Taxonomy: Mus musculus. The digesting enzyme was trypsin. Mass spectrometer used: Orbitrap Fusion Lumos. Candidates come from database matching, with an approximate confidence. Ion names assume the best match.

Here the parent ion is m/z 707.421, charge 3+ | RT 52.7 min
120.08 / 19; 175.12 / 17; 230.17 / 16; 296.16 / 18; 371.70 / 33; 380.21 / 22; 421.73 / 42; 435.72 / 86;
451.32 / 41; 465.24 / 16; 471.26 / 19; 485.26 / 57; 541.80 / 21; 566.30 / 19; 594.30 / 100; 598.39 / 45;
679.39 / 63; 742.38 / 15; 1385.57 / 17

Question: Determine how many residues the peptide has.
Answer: It has 13 residues.

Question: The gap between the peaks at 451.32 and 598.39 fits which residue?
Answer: The two peaks differ by 147.07; this matches phenylalanine (F), residue mass 147.07.

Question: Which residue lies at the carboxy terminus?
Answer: Lysine, K.

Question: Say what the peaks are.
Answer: 451.32: y1; 598.39: y2; 742.38: b4; 371.70: b4²⁺; 435.72: b5²⁺; 485.26: b6²⁺; 541.80: b7²⁺; 120.08: immonium F

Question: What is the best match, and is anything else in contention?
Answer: [+304.2071]-HDQGQVLLDIVFK[+304.2071] (99%)

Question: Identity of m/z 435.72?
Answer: The peak at m/z 435.72 belongs to b5²⁺, i.e. the first 5 residues (HDQGQ), charge 2+.